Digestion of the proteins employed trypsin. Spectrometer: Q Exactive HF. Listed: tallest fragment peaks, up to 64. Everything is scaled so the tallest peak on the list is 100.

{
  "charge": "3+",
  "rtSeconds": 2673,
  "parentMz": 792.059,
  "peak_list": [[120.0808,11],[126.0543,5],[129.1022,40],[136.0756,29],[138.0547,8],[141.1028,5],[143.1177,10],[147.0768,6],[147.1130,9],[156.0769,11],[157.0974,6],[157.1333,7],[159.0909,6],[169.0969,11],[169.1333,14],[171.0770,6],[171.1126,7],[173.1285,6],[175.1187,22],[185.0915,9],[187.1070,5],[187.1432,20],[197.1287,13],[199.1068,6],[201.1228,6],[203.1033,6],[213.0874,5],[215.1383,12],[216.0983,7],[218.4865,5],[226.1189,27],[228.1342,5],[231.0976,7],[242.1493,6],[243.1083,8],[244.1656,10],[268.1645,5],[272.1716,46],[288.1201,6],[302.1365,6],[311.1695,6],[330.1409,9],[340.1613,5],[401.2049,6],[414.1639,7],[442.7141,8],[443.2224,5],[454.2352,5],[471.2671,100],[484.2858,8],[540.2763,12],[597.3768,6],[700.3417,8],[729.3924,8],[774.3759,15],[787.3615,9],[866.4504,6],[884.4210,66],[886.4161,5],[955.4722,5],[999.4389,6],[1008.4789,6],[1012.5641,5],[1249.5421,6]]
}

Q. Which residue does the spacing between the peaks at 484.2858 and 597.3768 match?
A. The residue matching the gap of 113.0910 is leucine or isoleucine (L/I), residue mass 113.0841.

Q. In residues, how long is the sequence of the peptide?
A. Number of residues: 21.

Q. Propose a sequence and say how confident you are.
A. LNKQLTEGLQSYDPSNDPQAR
Posterior probability: 0.99
Runners-up: none close

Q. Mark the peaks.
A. 471.2671 (y4); 884.4210 (y8); 136.0756 (imm Y); 175.1187 (y1); 787.3615 (y7); 484.2858 (b4); 700.3417 (y6); 442.7141 (y8++); 414.1639 (internal DPSN); 401.2049 (internal LTEG); 1249.5421 (y11); 999.4389 (y9); 288.1201 (internal TEG); 597.3768 (b5); 228.1342 (b2); 454.2352 (y4-NH3)

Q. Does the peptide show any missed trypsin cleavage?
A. The number of missed sites is 1: after K3.